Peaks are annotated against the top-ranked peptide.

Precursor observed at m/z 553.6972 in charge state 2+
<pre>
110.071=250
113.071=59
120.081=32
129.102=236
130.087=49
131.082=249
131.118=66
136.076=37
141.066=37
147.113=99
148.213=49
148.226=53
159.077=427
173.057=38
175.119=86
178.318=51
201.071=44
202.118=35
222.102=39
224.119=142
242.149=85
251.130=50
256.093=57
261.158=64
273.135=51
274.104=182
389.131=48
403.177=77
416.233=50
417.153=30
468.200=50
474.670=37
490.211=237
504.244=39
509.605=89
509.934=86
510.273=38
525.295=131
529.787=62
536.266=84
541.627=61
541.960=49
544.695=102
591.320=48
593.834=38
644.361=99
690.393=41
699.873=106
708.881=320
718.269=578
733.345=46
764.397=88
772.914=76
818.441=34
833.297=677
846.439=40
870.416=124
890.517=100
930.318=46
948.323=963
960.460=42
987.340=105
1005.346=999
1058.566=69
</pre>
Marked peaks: y1 (175.119), y2 (403.177), y3 (490.211), y4 (718.269), y5 (833.297), y5++ (417.153), y6 (948.323), y6++ (474.670), y7 (1005.346), b2 (159.077), b3 (274.104), b4 (389.131), y6-H2O (930.318), y7-H2O (987.340), b2-H2O (141.066), b3-H2O (256.093), a2 (131.082), parent-H2O++ (544.695), internal-GD (173.057)
Sequence: TGDDC(nem)SC(nem)R, 99%
Mods: N-ethylmaleimide on C5 and N-ethylmaleimide on C7; Formula: C41H63N13O19S2; Share of listed intensity explained: 59%; Bond coverage: 7 of 7; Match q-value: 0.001; Neutral mass: 1105.380 Da; Residues whose order the peaks leave open: none

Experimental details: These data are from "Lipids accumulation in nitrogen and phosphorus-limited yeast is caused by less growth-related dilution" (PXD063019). Species in the dataset: Yarrowia lipolytica and Rhodotorula toruloides. Recorded for this sample: strain: IFO0880; material: cells; method: label-free data-dependent acquisition, Orbitrap Fusion Lumos. The proteins were cleaved with trypsin. Fragmentation type: HCD.